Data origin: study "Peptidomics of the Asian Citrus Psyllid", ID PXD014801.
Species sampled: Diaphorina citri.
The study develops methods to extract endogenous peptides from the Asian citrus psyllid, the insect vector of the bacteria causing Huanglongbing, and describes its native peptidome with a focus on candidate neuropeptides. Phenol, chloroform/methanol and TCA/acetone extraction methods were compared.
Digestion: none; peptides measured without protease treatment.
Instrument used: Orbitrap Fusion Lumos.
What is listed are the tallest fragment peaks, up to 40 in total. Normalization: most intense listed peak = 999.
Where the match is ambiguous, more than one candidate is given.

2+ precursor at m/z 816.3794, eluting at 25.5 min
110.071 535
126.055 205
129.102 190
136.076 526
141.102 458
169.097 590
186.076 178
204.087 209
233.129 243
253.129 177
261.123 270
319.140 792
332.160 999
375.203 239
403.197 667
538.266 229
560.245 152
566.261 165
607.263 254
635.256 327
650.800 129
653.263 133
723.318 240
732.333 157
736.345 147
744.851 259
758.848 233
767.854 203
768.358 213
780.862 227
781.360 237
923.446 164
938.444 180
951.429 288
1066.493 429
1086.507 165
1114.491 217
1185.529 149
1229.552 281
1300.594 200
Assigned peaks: 110.071 Imm-H; 136.076 Imm-Y; 141.102 a2; 169.097 b2; 233.129 PY-CO internal; 253.129 y2; 261.123 PY internal; 332.160 b3; 375.203 a4; 403.197 b4; 538.266 a5; 560.245 y5; 566.261 b5; 650.800 y12^2; 723.318 y6; 732.333 y13^2; 758.848 b14^2; 780.862 y14^2; 781.360 b8; 938.444 y8; 1066.493 y10; 1229.552 y11; 1300.594 y12
Rank 1: APYAYGASKYYGSHP [very high, 99%]
Mods: none
Formula: C77H102N18O22
Precursor error: +1.6 ppm
Share of listed intensity explained: 65%
Bonds covered: 11 of 14
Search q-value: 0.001
Protein match: Cuticle protein 12.5-like isoform X1 (LOC103514025, A0A1S3D9B9)
Location: 183-197
Organism: Diaphorina citri
Neutral mass: 1630.744 Da